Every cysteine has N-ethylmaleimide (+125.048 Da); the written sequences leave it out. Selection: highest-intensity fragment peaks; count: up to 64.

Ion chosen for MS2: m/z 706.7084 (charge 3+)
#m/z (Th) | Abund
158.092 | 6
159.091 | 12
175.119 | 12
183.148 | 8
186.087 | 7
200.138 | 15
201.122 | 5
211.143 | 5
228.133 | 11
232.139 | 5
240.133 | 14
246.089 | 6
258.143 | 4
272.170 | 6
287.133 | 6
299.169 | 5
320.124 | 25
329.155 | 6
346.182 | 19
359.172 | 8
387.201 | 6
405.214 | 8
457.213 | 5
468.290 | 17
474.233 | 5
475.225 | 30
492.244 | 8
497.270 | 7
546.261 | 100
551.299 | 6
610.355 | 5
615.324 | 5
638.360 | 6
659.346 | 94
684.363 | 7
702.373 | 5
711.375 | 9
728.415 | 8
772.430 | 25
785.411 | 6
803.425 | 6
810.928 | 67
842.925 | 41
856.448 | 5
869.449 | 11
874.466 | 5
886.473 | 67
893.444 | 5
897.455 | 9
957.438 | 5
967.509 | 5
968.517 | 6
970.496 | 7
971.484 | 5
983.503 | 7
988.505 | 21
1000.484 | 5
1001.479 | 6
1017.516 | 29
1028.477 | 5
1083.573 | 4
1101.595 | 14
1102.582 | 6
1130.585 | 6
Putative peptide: EKFSPLTANLMNLLAENGR, very strong
Mods: none; Chemical formula: C92H152N26O29S; Order taken from the database: E1-K2, P5-L6
Fragment annotation: 546.26 y5, 659.35 y6, 886.47 y8, 475.23 y4, 1017.52 y9, 772.43 y7, 988.51 b9, 346.18 y3, 200.14 int NL-CO, 240.13 b2-H2O, 1101.60 b10, 175.12 y1, 869.45 y8-NH3, 228.13 int NL, 405.21 b3, 359.17 int NLM, 492.24 b4, 183.15 int PL-CO, 497.27 int PLTAN, 970.50 b9-H2O, 186.09 int AN, 684.36 b6-H2O, 287.13 int TAN, 803.43 b7, 1001.48 y9-NH3 M+1, 1130.59 y10, 785.41 b7-H2O, 246.09 int MN, 551.30 b10²⁺, 158.09 y1-NH3, 387.20 b3-H2O, 329.16 y3-NH3, 874.47 b8, 1000.48 y9-NH3, 971.48 b9-NH3, 211.14 int PL, 702.37 b6, 474.23 b4-H2O, 610.36 int PLTANL, 299.17 int ANL, 232.14 y2, 457.21 y4-H2O, 856.45 b8-H2O, 258.14 b2, 1083.57 b10-H2O

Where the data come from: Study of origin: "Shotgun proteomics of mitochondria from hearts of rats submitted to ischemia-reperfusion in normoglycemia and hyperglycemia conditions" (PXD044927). Sample origin: Rattus norvegicus. Recorded for this sample: material: cardiac mitochondria; treatment: ex vivo ischemia-reperfusion; medium: hyperglycemic Krebs-Henseleit buffer. Protein cleavage by trypsin. Note that the instrument was Q Exactive HF.